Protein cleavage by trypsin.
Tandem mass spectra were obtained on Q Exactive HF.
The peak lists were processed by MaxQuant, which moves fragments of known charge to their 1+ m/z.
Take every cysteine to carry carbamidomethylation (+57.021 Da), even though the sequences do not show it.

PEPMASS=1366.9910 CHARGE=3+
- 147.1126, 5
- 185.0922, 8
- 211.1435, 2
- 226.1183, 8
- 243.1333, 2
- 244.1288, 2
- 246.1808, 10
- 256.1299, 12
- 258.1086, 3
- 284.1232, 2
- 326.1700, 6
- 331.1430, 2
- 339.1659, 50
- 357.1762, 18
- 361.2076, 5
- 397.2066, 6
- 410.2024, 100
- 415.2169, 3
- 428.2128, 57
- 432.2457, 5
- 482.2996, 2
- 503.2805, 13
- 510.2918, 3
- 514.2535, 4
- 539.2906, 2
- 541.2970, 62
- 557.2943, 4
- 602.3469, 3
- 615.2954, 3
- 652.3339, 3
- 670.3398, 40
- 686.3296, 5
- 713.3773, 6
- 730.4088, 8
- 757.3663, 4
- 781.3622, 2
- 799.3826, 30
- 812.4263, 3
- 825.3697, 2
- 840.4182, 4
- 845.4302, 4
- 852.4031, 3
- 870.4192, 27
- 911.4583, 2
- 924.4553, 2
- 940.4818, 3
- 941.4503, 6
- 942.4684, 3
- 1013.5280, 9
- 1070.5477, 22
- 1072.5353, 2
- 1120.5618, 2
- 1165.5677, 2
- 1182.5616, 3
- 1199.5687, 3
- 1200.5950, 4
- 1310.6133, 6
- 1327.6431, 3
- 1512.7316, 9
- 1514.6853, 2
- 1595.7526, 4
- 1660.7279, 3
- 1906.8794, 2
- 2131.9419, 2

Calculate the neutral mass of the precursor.
Neutral mass: 4097.951 Da; formula: (m/z − 1.00728) × 3.

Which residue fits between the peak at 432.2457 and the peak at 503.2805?
Gap of 71.0348 observed, consistent with residue mass 71.0371 for alanine (A).

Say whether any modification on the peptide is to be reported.
Yes, it carries acetylation on the N-terminus and oxidation on M25.

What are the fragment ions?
{"410.20": "b5-H2O", "541.30": "b6", "428.21": "b5", "339.17": "b4-H2O", "670.34": "b7", "799.38": "b8", "870.42": "b9", "1070.55": "y11", "357.18": "b4", "503.28": "y5", "256.13": "b3", "246.18": "y2", "1013.53": "y10", "1512.73": "y15", "730.41": "y7", "185.09": "b2", "226.12": "internal-GPA", "1310.61": "y13-NH3", "397.21": "internal-APLD", "326.17": "internal-PLD", "941.45": "b10", "713.38": "y7-NH3", "147.11": "y1", "361.21": "y3", "432.25": "y4", "1595.75": "y16-CH4SO", "845.43": "y8", "1182.56": "y12-NH3", "652.33": "b7-H2O", "1327.64": "y13", "602.35": "y6", "415.22": "y4-NH3", "510.29": "internal-PLDAL", "258.11": "internal-QE", "852.40": "b9-H2O", "942.47": "b10 13C", "243.13": "internal-LE", "211.14": "internal-PL", "2131.94": "y20-NH3", "781.36": "b8-H2O", "244.13": "internal-AAT", "331.14": "internal-LCG", "284.12": "internal-EGP"}

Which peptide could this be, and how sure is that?
[+42.0106]-AAATALEEAAAPLDALCGLVQDFVM[+15.9949]GQQEGPADQVAADVK, probability 0.99

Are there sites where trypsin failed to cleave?
None.